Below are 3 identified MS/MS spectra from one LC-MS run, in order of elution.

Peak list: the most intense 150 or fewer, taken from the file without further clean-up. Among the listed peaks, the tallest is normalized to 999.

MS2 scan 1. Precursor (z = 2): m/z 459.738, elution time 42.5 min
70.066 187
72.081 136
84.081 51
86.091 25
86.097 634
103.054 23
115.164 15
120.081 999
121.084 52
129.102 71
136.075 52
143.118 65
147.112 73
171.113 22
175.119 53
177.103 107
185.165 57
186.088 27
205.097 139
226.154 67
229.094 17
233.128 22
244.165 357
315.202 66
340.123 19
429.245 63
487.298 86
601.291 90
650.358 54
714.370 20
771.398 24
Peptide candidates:
1. FGLGDGQPK (confidence 0.99)
Marked peaks: 147.112 = y1 +K | 244.165 = y2 +P | 429.245 = y4 +GQ | 601.291 = y6 +GD | 714.370 = y7 +L | 771.398 = y8 +G | 205.097 = b2 +FG | 129.102 = y1-H2O | 226.154 = y2-H2O | 177.103 = a2 | 143.118 = int GL-CO | 171.113 = int GL | 186.088 = int GQ | 70.066 = immonium P | 84.081 = immonium K-NH3 | 86.097 = immonium L/I | 120.081 = immonium F | 121.084 = immonium F isotope

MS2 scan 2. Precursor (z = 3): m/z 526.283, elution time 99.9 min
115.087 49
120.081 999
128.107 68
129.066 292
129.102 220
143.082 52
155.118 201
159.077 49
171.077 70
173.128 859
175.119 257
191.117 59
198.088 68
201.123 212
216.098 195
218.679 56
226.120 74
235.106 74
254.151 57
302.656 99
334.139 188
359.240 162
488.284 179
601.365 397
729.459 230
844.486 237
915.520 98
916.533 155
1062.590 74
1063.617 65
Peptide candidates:
1. GASIADFADKLEALR (confidence 0.99)
Marked peaks: 175.119 = y1 +R | 359.240 = y3 +AL | 488.284 = y4 +E | 601.365 = y5 +L | 729.459 = y6 +K | 844.486 = y7 +D | 915.520 = y8 +A | 1062.590 = y9 +F | 129.066 = b2 +GA | 216.098 = b3 +S | 198.088 = b3-H2O | 159.077 = int AS | 173.128 = int SI-CO | 201.123 = int SI | 334.139 = int ADF | 120.081 = immonium F

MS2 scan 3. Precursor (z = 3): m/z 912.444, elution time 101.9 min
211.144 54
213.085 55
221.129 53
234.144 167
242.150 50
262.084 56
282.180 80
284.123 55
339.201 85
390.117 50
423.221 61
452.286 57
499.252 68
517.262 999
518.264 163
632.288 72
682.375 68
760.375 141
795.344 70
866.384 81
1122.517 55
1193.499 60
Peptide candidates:
1. ETPIAGILGDQQAATFGQAAYDPGESK (confidence 0.90)
Marked peaks: 234.144 = y2 +SK | 517.262 = y5 +PGE | 632.288 = y6 +D | 795.344 = y7 +Y | 866.384 = y8 +A | 1122.517 = y11 +GQA | 682.375 = b7 | 499.252 = y5-H2O | 213.085 = b2-H2O | 423.221 = b4-H2O | 211.144 = int PI | 242.150 = int IAG | 282.180 = int PIA | 284.123 = int PGE | 339.201 = int PIAG | 452.286 = int PIAGI | 518.264 = y5 isotope

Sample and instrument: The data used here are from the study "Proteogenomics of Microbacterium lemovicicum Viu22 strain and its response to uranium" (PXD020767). Sampled organism(s): Microbacterium sp. LEw-1055. Experimental condition: strain: Viu22. The digestion used trypsin. The peptides were measured on Q Exactive HF.